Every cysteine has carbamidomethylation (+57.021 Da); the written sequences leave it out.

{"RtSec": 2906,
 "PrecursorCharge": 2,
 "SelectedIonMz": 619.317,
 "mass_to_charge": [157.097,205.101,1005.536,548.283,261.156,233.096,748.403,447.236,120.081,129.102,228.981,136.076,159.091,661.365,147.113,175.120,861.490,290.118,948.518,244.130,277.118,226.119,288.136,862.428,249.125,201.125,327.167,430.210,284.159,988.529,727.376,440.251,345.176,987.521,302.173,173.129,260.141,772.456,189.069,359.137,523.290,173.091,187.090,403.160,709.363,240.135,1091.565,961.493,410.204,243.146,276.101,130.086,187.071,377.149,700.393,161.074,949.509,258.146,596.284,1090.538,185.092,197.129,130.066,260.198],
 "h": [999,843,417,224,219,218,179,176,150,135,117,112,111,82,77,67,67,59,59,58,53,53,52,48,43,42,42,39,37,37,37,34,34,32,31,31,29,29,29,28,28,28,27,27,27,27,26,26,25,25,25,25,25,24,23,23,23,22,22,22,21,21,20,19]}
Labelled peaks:
147.113  y1
261.156  y2
447.236  y3
548.283  y4
661.365  y5
748.403  y6
861.490  y7
948.518  y8
1005.536  y9
233.096  b2
290.118  b3
377.149  b4
129.102  y1-H2O
130.086  y1-NH3
243.146  y2-H2O
244.130  y2-NH3
430.210  y3-NH3
987.521  y9-H2O
359.137  b4-H2O
205.101  a2
161.074  internal-MG-CO
173.129  internal-SL-CO
189.069  internal-MG
201.125  internal-SL
240.135  internal-GSL-H2O
258.146  internal-GSL
260.141  internal-TW-CO
276.101  internal-MGS
284.159  internal-SIT-H2O
288.136  internal-TW
302.173  internal-SIT
345.176  internal-GSLS
159.091  imm W
988.529  y9-H2O isotope
Candidate sequences:
#1 TMGSLSITWNK [99%]
Mods: none; Elemental formula: C54H88N14O17S; Bonds covered: 9 of 10; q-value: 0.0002

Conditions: Sample details: organism: Metallosphaera javensis; material: whole cells; treatment: none (host monoculture). Protease used: trypsin. Instrument: Orbitrap Exploris 480; fragmentation: HCD.